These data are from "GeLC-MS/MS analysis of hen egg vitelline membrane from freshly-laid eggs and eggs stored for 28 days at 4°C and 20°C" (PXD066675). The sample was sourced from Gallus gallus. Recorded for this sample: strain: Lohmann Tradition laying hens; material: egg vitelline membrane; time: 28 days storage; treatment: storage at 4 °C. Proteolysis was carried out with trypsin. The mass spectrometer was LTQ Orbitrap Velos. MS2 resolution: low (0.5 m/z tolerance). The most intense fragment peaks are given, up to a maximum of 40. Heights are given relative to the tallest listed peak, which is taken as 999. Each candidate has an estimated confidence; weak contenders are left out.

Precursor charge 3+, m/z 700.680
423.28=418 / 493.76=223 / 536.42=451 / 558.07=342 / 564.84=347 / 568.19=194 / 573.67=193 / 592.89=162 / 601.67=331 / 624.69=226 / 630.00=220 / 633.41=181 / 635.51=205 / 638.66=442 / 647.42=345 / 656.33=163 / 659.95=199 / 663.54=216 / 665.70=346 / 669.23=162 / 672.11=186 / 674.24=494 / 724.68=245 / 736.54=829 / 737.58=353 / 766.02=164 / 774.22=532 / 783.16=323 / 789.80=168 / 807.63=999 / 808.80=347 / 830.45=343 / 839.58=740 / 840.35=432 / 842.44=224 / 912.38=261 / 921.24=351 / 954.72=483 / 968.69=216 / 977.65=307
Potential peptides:
1) GYIHGENAGSC(+57.02)FATVLYLK (almost certain)
Modifications: carbamidomethylation on C11; Share of listed intensity explained: 62%; Cleavages seen: 12 of 18; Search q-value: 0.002; Specificity: one end was not made by the enzyme
Peaks accounted for:
y3 423.28
b10++ 493.76
y4 536.42
y9++ 558.07
b11++ 573.67
y10++ 601.67
y11++ 630.00
y5 635.51
b12++ 647.42
y12++ 665.70
y6 736.54
y6 iso1 737.58
b15++ 783.16
y7 807.63
y7 iso1 808.80
b16++ 839.58
b8 842.44
b17++ 921.24
y8 954.72
b18-H2O++ 968.69
b18++ 977.65